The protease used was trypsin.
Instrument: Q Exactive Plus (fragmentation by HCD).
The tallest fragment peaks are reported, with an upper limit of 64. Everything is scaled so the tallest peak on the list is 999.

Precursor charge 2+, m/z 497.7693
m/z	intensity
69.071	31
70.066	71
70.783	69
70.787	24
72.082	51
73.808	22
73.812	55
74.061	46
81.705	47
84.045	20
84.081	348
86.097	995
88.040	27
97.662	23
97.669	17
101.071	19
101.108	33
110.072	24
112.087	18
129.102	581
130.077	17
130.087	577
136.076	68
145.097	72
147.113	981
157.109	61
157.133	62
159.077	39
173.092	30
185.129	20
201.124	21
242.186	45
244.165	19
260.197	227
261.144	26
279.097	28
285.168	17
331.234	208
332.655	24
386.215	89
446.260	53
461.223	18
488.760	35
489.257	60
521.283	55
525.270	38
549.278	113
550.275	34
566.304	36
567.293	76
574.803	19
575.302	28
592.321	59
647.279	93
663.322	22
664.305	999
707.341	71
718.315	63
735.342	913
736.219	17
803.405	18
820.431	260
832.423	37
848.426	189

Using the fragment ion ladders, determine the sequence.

The precursor is at m/z 497.7693, its charge is 2+, and its neutral mass is 993.524 Da.

Start at 19.018 (water plus a proton) and follow the y series from the C-terminus:
y1 147.113: +128.095 = K
y2 260.197: +113.084 = L/I
y3 331.234: +71.037 = A
y4 446.260: +115.026 = D
Subtracting the last y ion from MH+: 548.27 = an unread stretch

b series, read from the N-terminus, starting from a proton (1.007):
b 285.168: +284.161 = a gap, perhaps Q + R
b 386.215: +101.047 = T
b 549.278: +163.063 = Y
b 664.305: +115.027 = D
b 735.342: +71.037 = A
b 848.426: +113.084 = L/I
Delta (MH+ - H2O - last b): 128.09 = K

So far the sequence reads <gap 284.161>TYDALK, with masses in place of the unread parts. Each L may be isoleucine.

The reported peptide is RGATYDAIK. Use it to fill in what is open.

- RGA: calculated 284.160, observed 284.161
Whole peptide: calculated 993.524 Da, measured 993.524.

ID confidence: 0.99
Labelled peaks:
imm. T: 74.061
imm. K-17: 84.081
imm. L/I: 86.097
imm. D: 88.040
imm. K: 101.108
imm. R-17: 112.087
y1-18: 129.102
y1-17: 130.087
imm. Y: 136.076
internal-AT-28: 145.097
y1: 147.113
internal-AI-28: 157.133
internal-AT: 173.092
internal-AI: 185.129
y2-18: 242.186
y2: 260.197
internal-YD: 279.097
b3: 285.168
y3: 331.234
b6(2+): 332.655
b4: 386.215
y4: 446.260
precursor-18(2+): 488.760
precursor-17(2+): 489.257
a5: 521.283
b5: 549.278
b6-17: 647.279
b6: 664.305
b7-17: 718.315
b7: 735.342
a8: 820.431
b8: 848.426